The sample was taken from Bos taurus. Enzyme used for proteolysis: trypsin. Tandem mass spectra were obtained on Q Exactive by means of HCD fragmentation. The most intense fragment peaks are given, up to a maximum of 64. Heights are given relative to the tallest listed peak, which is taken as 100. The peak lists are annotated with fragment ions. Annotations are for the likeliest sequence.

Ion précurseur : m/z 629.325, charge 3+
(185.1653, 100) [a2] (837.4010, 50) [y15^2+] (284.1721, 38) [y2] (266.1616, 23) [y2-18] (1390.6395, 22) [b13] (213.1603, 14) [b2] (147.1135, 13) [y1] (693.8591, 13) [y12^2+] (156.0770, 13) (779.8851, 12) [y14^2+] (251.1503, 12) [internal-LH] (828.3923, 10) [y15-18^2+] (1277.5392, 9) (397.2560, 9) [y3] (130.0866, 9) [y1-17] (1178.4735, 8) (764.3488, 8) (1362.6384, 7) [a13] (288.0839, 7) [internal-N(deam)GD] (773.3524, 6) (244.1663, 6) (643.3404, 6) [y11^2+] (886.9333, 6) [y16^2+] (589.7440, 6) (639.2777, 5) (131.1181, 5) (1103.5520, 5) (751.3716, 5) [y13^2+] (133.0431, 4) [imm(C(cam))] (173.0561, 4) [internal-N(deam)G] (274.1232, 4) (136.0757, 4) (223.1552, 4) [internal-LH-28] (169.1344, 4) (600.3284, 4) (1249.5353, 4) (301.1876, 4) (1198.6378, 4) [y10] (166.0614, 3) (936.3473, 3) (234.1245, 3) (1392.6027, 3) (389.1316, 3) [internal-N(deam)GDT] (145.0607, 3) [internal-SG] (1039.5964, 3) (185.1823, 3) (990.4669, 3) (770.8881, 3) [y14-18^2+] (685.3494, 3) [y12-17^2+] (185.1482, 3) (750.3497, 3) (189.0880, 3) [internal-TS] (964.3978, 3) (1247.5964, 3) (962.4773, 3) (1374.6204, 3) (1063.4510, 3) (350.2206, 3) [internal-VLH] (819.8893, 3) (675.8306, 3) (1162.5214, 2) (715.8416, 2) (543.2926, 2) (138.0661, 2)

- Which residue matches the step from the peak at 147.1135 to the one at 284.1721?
  Between the peaks lies a gap of 137.0586, matching histidine (H), for which the residue mass is 137.0589.

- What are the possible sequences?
  LVN(deam)GDTSC(cam)SGRLEVLHK, 0.99